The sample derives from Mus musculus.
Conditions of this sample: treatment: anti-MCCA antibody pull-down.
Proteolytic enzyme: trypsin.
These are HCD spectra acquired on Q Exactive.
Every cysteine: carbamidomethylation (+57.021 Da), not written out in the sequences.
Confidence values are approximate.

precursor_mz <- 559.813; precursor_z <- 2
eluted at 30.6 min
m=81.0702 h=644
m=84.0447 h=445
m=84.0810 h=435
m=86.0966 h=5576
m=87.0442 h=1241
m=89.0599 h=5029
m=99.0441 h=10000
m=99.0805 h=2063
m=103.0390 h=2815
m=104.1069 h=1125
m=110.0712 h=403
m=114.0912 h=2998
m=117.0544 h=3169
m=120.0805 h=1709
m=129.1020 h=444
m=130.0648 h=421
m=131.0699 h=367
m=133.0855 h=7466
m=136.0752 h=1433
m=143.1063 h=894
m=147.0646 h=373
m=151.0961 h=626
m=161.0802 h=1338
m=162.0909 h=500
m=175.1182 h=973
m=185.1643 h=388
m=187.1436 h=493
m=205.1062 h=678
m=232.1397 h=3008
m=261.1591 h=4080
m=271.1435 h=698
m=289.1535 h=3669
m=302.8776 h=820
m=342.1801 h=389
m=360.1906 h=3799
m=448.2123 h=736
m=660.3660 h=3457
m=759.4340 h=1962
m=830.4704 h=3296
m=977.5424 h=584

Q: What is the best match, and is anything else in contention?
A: (ac)-VFAVVITDGR
Assignment confidence: probable, 85%

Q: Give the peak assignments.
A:
mz,ion
86.0966,imm(L/I)
114.0912,a1
120.0805,imm(F)
175.1182,y1
232.1397,y2
261.1591,a2
271.1435,b2-H2O
289.1535,b2
342.1801,b3-H2O
360.1906,b3
448.2123,y4
660.3660,y6
759.4340,y7
830.4704,y8
977.5424,y9

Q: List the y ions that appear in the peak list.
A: y1, y2, y4, y6, y7, y8 and y9.